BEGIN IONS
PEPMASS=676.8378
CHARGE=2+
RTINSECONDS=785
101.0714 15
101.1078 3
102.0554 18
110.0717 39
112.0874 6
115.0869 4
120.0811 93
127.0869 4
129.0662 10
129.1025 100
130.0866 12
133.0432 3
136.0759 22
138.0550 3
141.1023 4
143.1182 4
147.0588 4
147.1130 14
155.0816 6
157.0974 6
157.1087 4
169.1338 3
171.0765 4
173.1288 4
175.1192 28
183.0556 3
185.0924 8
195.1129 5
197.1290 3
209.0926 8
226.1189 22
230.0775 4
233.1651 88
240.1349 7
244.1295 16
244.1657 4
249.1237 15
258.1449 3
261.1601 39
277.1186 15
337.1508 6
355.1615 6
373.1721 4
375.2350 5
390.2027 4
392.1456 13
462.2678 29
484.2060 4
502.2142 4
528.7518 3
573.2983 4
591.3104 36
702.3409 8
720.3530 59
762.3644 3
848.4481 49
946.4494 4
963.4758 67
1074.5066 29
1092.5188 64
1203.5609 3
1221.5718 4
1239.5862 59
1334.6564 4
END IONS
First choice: IFEDKEESLSR - 0.99
Chemical formula: C58H93N15O22; Bond coverage: 9 of 10; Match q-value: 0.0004; Source protein: Uncharacterized protein (PF3D7_1248700, Q8I4U7); Residues: 710-720; Taxon: Plasmodium falciparum; Residues whose order the peaks leave open: L9-S10
Ion assignments: 175.1192 (y1); 375.2350 (y3); 462.2678 (y4); 591.3104 (y5); 720.3530 (y6); 848.4481 (y7); 963.4758 (y8); 1092.5188 (y9); 1239.5862 (y10); 261.1601 (b2); 390.2027 (b3); 762.3644 (b6); 157.1087 (y1-H2O); 573.2983 (y5-H2O); 702.3409 (y6-H2O); 946.4494 (y8-NH3); 1221.5718 (y10-H2O); 373.1721 (b6-NH3 2+); 1074.5066 (b9-NH3); 233.1651 (a2); 240.1349 (internal KE-H2O); 244.1295 (internal DK); 249.1237 (internal FE-CO); 258.1449 (internal KE); 277.1186 (internal FE); 392.1456 (internal FED); 502.2142 (internal EDKE); 101.1078 (immonium K); 102.0554 (immonium E); 112.0874 (immonium R-NH3); 120.0811 (immonium F)

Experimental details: The sample under study is from Plasmodium falciparum 3D7. Experimental condition: strain: 3D7; genotype: PfMed31 HA-tagged; treatment: bait: PfMed31-HA. Peptides were generated by digestion with trypsin. Measurements were performed with Q Exactive as the instrument.